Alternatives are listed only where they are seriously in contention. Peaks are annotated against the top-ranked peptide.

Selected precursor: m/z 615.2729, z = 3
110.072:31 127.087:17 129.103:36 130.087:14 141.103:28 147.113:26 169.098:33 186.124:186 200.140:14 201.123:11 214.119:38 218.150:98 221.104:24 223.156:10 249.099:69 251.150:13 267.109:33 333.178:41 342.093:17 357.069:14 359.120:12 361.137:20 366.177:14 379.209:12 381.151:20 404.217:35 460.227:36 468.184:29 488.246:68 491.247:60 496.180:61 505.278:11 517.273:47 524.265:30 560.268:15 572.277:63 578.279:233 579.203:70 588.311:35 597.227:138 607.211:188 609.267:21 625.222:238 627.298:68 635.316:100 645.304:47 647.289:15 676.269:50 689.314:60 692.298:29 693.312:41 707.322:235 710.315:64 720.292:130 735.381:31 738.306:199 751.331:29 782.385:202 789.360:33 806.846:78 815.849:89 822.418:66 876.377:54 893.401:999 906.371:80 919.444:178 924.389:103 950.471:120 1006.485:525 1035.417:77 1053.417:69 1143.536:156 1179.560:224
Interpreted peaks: y1 147.11, y2 218.15, y3 333.18, y4 404.22, y5 491.25, y6 578.28, y7 707.32, y8 893.40, y9 1006.49, y10 1143.54, y10(2+) 572.28, y13(2+) 751.33, y14(2+) 815.85, b2 214.12, y1-H2O 129.10, y1-NH3 130.09, y2-H2O 200.14, y2-NH3 201.12, y6-H2O 560.27, y7-H2O 689.31, y8-NH3 876.38, y11-H2O(2+) 627.30, y14-H2O(2+) 806.85, a2 186.12, prec-H2O(3+) 609.27, int. HI-CO 223.16, int. HI 251.15, int. DDQ 359.12, int. SSAD 361.14, int. QHI 379.21, int. DQH 381.15, int. DDQH 496.18, H immonium 110.07
Candidates, best first: {"NVEDDQHIWESSADAK": 0.99}
Modifications: none | Molecular formula: C77H114N22O31 | Intensity explained: 53% | Neutral mass: 1842.797 Da | Order not fixed by the main ion series: N1-V2, D4-Q6

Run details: The study covers Toxoplasma gondii RH and Toxoplasma gondii PRU. The study asks which proteins bind the Toxoplasma gondii MORC protein, a transcriptional repressor of sexual commitment. HA-Flag-tagged MORC was affinity purified from tachyzoites of two strains (RH and Pru, both lacking ku80), and the co-purified proteins were separated by gel and identified by tandem mass spectrometry. Anti-FLAG M2 affinity purification of HA-Flag-MORC from parasite extracts, FLAG peptide elution, optional Superose 6 size exclusion, gel bands excised, in-gel trypsin digestion, nanoLC C18 25-min gradient, Orbitrap Velos Pro (RH) or Q Exactive Plus (Pru) MS/MS. Recorded for this sample: genotype: HA-Flag-tagged MORC, ku80 knockout; material: parasite cell extract, affinity purified eluate gel band; treatment: anti-FLAG pull-down of MORC. Digestion protease: trypsin.